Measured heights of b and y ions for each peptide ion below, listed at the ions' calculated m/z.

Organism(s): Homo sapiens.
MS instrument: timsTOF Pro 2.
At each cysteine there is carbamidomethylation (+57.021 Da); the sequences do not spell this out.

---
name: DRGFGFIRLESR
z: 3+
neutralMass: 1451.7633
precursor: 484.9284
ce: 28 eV
x: [262.151, 267.127, 330.693, 391.194, 460.769, 476.225, 489.280, 504.278, 531.796, 533.247, 591.325, 596.317, 639.833, 669.375, 680.315, 793.399, 1062.584]
y: [17, 80, 44, 16, 69, 72, 53, 83, 100, 69, 92, 73, 34, 98, 44, 36, 16]
annotation: ["y2", "b5++", "y5++", "y3", "y7++", "b4", "y8++", "y4", "b9++", "b5", "y10++", "b10++", "b11++", "y11++", "b6", "b7", "b9"]

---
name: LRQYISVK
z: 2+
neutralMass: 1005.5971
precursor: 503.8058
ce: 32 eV
x: [246.181, 398.251, 446.297, 561.314, 674.398, 761.430, 860.499]
y: [31, 46, 22, 100, 80, 41, 10]
annotation: ["y2", "b3", "y4", "b4", "b5", "b6", "b7"]

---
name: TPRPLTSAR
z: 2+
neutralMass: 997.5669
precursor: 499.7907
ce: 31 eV
x: [175.119, 246.156, 333.188, 355.209, 434.236, 452.262, 547.320, 565.346, 644.373, 666.393, 753.425, 800.474, 824.462]
y: [20, 7, 9, 3, 22, 7, 13, 15, 100, 6, 17, 7, 12]
annotation: ["y1", "y2", "y3", "b3", "y4", "b4", "y5", "b5", "y6", "b6", "b7", "y7", "b8"]

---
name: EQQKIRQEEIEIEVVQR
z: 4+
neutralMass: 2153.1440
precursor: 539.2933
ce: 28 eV
x: [303.178, 386.167, 402.246, 456.257, 501.314, 520.778, 585.299, 630.357, 641.841, 706.362, 743.441, 783.447, 827.426, 1169.591, 1411.718]
y: [38, 10, 70, 9, 100, 55, 39, 96, 73, 63, 28, 9, 13, 28, 9]
annotation: ["y2", "b3", "y3", "b7++", "y4", "b8++", "b9++", "y5", "b10++", "b11++", "y6", "b6", "b13++", "b9", "b11"]

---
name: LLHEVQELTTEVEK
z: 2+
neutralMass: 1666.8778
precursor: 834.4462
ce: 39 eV
x: [364.234, 493.277, 592.345, 720.404, 962.531, 1076.547, 1304.658]
y: [43, 97, 16, 18, 100, 88, 35]
annotation: ["b3", "b4", "b5", "b6", "b8", "y9", "y11"]

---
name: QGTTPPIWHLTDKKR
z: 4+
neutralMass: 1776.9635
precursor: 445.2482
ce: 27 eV
x: [303.214, 380.737, 388.183, 431.309, 449.267, 485.235, 542.307, 546.336, 598.849, 647.375, 647.383, 695.901, 760.468, 897.526]
y: [35, 15, 35, 40, 49, 21, 42, 7, 15, 38, 29, 49, 100, 23]
annotation: ["y2", "y6++", "b4", "y3", "y7++", "b5", "y8++", "y4", "y9++", "y10++", "y5", "y11++", "y6", "y7"]

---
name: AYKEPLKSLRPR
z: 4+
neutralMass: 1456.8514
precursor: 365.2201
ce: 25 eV
x: [272.172, 314.698, 378.746, 435.288, 483.814, 492.245, 541.357, 589.298, 612.383, 628.389]
y: [42, 24, 100, 51, 62, 78, 93, 40, 45, 18]
annotation: ["y2", "y5++", "y6++", "y7++", "y8++", "b4", "y4", "b5", "y10++", "y5"]

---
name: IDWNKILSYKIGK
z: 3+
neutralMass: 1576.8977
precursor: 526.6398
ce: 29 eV
x: [223.160, 317.218, 348.208, 445.313, 529.241, 567.303, 608.377, 657.336, 675.401, 695.409, 732.914, 770.420, 808.493, 921.577]
y: [65, 69, 61, 56, 74, 31, 49, 53, 31, 92, 100, 14, 61, 42]
annotation: ["y4++", "y3", "y6++", "y4", "b4", "b9++", "y5", "b5", "y11++", "y6", "y12++", "b6", "y7", "y8"]